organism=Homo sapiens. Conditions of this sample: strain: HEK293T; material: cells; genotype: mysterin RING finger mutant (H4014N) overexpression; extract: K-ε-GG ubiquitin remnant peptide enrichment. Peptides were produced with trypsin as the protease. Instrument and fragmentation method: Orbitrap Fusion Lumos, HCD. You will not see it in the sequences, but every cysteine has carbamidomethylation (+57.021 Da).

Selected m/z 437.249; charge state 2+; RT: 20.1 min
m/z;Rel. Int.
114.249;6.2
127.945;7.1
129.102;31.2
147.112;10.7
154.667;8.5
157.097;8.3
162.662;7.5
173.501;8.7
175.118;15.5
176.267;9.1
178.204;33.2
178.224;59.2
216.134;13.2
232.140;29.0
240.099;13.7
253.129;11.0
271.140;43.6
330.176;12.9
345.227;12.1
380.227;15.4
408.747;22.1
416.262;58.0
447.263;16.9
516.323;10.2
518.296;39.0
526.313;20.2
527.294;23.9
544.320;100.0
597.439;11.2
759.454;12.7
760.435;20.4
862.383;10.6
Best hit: SK[GG]QALGR
Posterior probability: 0.99
Modified residues: a diglycine remnant of ubiquitin on K2
Formula: C35H64N14O12
Theoretical neutral mass: 872.4828 Da
Bonds covered: 5 of 6
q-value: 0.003
Protein: NHP2-like protein 1 (SNU13, P55769)
Precursor neutral mass: 872.483 Da
Order not shown by the fragments: S1-K2
Interpreted peaks: {"175.118": "y1", "232.140": "y2", "330.176": "b2", "345.227": "y3", "416.262": "y4", "527.294": "y5-NH3", "544.320": "y5"}